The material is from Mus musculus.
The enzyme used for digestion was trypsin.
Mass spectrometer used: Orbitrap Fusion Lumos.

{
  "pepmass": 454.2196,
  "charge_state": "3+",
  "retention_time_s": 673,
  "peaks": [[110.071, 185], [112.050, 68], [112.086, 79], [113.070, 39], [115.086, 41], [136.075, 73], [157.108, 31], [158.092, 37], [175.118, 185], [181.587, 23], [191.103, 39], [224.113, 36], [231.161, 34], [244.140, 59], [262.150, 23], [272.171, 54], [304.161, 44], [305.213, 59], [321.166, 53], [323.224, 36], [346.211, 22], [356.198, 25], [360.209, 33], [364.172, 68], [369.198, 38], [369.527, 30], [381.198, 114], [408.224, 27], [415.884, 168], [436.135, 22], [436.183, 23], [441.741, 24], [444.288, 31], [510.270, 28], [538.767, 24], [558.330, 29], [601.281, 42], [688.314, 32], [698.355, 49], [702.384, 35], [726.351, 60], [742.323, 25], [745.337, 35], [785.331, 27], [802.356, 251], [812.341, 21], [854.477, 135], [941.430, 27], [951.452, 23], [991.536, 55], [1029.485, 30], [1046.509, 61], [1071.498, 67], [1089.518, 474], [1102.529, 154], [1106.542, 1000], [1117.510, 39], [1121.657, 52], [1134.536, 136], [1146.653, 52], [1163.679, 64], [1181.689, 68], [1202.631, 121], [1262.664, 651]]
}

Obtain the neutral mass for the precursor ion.
1359.637 Da, from (m/z − 1.00728) × 3.

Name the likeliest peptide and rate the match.
(+304.21)-RGGSGYHS(+79.97)R
Confidence: 99%

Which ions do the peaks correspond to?
110.071: immonium H, 112.086: immonium R-NH3, 136.075: immonium Y, 157.108: y1-H2O, 158.092: y1-NH3, 175.118: y1, 191.103: y3-H3PO4²⁺, 231.161: b1²⁺, 244.140: y2-H3PO4, 305.213: intact tag, 360.209: b5²⁺, 381.198: y3-H3PO4, 441.741: b6²⁺, 510.270: b7²⁺, 558.330: b3-NH3, 601.281: y5-H3PO4, 688.314: y6-H3PO4, 702.384: b5-NH3, 745.337: y7-H3PO4, 802.356: y8-H3PO4

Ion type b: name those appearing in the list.
b1, b5, b6 and b7.

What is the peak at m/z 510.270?
The signal at m/z 510.270 corresponds to b7²⁺, namely the first 7 residues (RGGSGYH), charge 2+.

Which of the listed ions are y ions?
y1.

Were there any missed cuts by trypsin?
Yes, 1; the enzyme did not cut after R1.